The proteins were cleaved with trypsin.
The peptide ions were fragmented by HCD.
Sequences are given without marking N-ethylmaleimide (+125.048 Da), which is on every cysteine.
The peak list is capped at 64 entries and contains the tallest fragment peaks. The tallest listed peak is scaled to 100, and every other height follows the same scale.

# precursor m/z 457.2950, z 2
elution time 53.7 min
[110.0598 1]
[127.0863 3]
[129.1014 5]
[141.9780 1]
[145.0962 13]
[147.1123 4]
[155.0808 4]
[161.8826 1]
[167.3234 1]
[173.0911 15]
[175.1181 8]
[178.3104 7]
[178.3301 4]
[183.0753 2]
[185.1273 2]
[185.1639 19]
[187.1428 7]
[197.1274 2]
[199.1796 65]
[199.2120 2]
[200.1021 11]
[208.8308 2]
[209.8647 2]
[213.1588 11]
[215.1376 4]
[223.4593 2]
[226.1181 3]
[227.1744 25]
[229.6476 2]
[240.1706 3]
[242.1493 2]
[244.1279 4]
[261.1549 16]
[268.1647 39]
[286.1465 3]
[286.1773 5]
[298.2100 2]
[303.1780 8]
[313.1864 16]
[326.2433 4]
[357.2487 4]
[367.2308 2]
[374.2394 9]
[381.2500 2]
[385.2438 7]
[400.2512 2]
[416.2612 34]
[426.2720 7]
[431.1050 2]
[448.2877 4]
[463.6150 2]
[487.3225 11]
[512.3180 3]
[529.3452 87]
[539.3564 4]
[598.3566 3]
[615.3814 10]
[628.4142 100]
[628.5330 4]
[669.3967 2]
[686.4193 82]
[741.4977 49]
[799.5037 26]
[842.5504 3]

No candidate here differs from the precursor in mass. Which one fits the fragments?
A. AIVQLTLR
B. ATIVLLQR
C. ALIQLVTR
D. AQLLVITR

ATIVLLQR, labeled B. The matched b and y ions number 3 for A, 10 for B, 6 for C and 5 for D.

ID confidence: very strong
Assigned peaks:
y1 175.1181
y2 303.1780
y3 416.2612
y4 529.3452
y5 628.4142
y6 741.4977
y7 842.5504
b2 173.0911
b3 286.1773
b4 385.2438
y2-NH3 286.1465
y4-NH3 512.3180
b2-H2O 155.0808
b3-H2O 268.1647
b4-H2O 367.2308
a2 145.0962
a4 357.2487
parent-H2O++ 448.2877
int IV-CO 185.1639
int TI-CO 187.1428
int TI-H2O 197.1274
int IV 213.1588
int TI 215.1376
int LQ 242.1493
int IVL 326.2433
Apparently also in the isolation window: ILAQLLNK/2 at m/z 456.80, with y1 147.1123, b2 227.1744, y2 261.1549, b3 298.2100, y3 374.2394, b4 426.2720, y4 487.3225, b5 539.3564, y5 615.3814, y6 686.4193, y7 799.5037